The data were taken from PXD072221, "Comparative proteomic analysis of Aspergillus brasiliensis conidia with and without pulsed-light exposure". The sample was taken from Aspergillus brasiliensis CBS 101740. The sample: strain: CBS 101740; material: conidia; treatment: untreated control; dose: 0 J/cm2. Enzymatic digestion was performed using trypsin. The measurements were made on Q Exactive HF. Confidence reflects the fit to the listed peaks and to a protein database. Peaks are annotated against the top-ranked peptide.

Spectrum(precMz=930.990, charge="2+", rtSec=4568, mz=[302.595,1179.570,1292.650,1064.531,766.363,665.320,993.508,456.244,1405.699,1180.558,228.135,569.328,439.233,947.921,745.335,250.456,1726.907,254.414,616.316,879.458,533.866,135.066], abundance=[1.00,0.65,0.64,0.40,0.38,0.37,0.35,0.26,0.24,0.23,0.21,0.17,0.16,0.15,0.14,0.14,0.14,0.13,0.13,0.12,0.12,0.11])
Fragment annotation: {"y3 +YTR": 439.233, "y5 +PE": 665.320, "y6 +T": 766.363, "y7 +I": 879.458, "y8 +N": 993.508, "y9 +A": 1064.531, "y10 +D": 1179.570, "y11 +L": 1292.650, "b4": 456.244, "b5 +L": 569.328, "b13-NH3": 1405.699, "int(VQ)": 228.135}
Peptide matches: {"LDVQLLDANITPEYTR": "99%"}
Mods: none
Calculated mass: 1859.9629 Da
Protein: Trehalase (ASPBRDRAFT_120012, A0A1L9US54)
Position in protein: 228-243
Protein's organism: Aspergillus brasiliensis
Precursor neutral mass: 1859.965 Da
Stretches of unproven order: L1-Q4, P12-E13, Y14-R16